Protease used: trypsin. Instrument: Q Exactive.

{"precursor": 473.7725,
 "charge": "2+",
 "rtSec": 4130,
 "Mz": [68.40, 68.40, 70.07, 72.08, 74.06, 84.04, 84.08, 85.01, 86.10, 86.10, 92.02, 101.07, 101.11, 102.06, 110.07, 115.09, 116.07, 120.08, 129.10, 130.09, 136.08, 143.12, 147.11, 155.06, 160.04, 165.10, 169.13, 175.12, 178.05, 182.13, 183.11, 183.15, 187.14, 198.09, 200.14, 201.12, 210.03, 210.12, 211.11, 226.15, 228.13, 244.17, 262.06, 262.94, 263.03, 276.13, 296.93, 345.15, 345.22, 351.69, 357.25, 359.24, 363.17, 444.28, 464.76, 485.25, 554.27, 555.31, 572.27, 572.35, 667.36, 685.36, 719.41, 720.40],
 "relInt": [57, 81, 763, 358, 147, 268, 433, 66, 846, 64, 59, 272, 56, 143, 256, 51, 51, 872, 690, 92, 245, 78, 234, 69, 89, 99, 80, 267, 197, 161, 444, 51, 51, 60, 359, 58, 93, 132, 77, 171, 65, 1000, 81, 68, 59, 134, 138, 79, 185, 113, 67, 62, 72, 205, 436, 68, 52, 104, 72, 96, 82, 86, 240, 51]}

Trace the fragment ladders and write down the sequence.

Precursor (2+) at m/z 473.7725: neutral mass 945.530 Da.

The y series goes from the C-terminus, and its starting value is water plus a proton (19.018):
y1 147.11: +128.09 = K
y2 244.17: +97.06 = P
y3 357.25: +113.08 = L/I
y4 444.28: +87.03 = S
y5 572.35: +128.07 = Q
y6 719.41: +147.06 = F
MH+ exceeds the last y ion by 227.13, corresponding to possibly A + R, or L/I + N, or Q + V (order not shown)

Sequence with mass gaps: {227.13}FQSLPK. Leu and Ile weigh the same, so both are written L.

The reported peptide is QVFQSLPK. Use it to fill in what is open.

QV weighs 227.127, for the gap of 227.13.
The whole peptide comes to 945.528 Da, against 945.530 measured.

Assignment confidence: confident
Peaks accounted for: 147.11 y1, 244.17 y2, 357.25 y3, 444.28 y4, 572.35 y5, 719.41 y6, 228.13 b2, 129.10 y1-H2O, 130.09 y1-NH3, 226.15 y2-H2O, 555.31 y5-NH3, 351.69 y6-NH3++, 210.12 b2-H2O, 211.11 b2-NH3, 485.25 b4-H2O, 685.36 b6-H2O, 101.07 a1, 200.14 a2, 464.76 precursor-H2O++, 183.11 internal-SL-H2O, 201.12 internal-SL, 276.13 internal-FQ, 345.15 internal-FQS-H2O, 363.17 internal-FQS, 70.07 Imm-P, 72.08 Imm-V, 84.04 Imm-Q-NH3, 84.08 Imm-K-NH3, 86.10 Imm-L/I, 101.11 Imm-K, 120.08 Imm-F